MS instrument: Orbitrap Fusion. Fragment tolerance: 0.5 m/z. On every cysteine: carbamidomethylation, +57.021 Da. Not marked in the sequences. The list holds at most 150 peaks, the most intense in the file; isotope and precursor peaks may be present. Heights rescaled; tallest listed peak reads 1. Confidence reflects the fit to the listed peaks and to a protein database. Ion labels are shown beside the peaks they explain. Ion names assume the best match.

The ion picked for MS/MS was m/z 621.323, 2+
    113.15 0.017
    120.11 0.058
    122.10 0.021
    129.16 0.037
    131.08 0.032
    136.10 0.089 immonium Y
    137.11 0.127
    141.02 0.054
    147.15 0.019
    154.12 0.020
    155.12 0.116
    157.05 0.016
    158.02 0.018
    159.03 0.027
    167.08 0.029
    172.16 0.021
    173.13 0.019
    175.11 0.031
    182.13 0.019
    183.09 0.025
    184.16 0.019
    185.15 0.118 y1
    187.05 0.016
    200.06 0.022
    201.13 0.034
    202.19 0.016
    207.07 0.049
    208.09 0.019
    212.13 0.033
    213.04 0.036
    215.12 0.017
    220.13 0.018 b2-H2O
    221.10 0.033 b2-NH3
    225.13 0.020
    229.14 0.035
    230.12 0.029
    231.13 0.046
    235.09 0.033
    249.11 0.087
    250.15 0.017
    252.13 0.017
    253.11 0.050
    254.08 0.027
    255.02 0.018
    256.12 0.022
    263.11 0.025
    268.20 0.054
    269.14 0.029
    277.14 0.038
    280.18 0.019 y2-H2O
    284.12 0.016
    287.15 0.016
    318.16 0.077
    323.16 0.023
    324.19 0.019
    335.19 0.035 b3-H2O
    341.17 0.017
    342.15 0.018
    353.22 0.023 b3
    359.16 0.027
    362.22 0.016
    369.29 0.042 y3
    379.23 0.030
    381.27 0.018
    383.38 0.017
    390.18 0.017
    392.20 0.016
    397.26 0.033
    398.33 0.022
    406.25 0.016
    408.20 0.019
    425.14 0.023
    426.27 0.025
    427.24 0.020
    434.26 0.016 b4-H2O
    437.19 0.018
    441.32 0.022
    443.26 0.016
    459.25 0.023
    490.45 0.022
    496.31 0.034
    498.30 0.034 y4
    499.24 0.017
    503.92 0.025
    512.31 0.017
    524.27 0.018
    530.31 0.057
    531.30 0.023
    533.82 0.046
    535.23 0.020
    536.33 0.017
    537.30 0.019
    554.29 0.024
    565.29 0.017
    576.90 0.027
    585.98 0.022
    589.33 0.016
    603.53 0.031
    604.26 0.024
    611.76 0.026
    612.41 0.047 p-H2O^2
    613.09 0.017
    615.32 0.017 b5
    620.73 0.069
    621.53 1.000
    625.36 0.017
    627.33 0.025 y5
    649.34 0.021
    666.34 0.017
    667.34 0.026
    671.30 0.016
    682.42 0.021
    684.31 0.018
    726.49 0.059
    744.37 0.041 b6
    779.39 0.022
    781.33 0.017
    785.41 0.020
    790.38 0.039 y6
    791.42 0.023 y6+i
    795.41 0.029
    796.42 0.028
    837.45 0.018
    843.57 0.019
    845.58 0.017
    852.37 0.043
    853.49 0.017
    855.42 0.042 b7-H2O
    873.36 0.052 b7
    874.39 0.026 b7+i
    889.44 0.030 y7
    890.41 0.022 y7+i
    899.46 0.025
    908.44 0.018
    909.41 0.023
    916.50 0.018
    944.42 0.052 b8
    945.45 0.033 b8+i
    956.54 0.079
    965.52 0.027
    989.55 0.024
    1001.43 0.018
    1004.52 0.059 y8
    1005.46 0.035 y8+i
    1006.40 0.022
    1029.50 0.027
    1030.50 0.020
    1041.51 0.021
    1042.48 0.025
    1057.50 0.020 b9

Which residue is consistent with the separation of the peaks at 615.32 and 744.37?
The spacing of 129.05 matches glutamate (E), whose residue mass is 129.04.

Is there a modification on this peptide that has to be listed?
Yes, the peptide bears a heavy SILAC label on R2 and a heavy SILAC label on R10.

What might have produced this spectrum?
AR(+10)DVYEEAIR(+10)
Confidence in the match: high, 99%

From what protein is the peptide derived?
Pre-mRNA-splicing factor SYF1 (XAB2, Q9HCS7), residues 275 to 284.

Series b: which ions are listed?
b3, b5, b6, b7, b8 and b9.

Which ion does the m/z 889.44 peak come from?
m/z 889.44 is labelled y7, which refers to the last 7 residues (VYEEAIR), charge 1+.